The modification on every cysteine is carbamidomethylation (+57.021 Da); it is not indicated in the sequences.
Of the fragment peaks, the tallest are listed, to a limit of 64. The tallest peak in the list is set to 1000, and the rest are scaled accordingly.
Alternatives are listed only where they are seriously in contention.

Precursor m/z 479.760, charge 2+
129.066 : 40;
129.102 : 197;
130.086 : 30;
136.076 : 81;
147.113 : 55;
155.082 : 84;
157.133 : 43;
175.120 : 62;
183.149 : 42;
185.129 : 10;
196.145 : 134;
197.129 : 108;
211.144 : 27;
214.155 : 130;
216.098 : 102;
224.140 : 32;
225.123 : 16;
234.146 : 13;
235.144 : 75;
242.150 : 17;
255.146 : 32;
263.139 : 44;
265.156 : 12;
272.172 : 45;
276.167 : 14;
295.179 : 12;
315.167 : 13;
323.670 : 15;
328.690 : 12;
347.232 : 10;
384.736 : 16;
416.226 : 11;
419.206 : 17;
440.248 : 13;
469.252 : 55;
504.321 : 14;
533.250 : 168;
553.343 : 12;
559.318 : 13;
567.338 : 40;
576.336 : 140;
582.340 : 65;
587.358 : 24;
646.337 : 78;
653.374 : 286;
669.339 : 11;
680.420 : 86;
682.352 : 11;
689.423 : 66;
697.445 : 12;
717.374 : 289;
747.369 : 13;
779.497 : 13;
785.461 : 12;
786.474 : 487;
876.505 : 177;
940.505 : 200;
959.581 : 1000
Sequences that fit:
  QIALNM(+15.99)PR (prob. 99%)
Modified residues: oxidation on M6; Chemical formula: C40H71N13O12S; Share of listed intensity explained: 27%; Cleavages seen: 6 of 7; Residues whose order the peaks leave open: Q1-I2
Annotated peaks: {"175.120": "y1", "272.172": "y2", "419.206": "y3", "533.250": "y4", "646.337": "y5", "323.670": "y5++", "717.374": "y6", "242.150": "b2", "255.146": "y2-NH3", "469.252": "y4-CH4SO", "582.340": "y5-CH4SO", "653.374": "y6-CH4SO", "224.140": "b2-H2O", "225.123": "b2-NH3", "295.179": "b3-H2O", "669.339": "b6-H2O", "214.155": "a2"}

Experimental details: The study covers Spodoptera frugiperda and Trichoplusia ni. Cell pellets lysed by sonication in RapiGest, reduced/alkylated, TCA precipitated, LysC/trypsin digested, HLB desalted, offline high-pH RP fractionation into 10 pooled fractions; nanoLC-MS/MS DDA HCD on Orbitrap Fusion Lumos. Digestion was done with trypsin. Processing: isotope clusters collapsed and converted to charge 1; other peaks left as measured.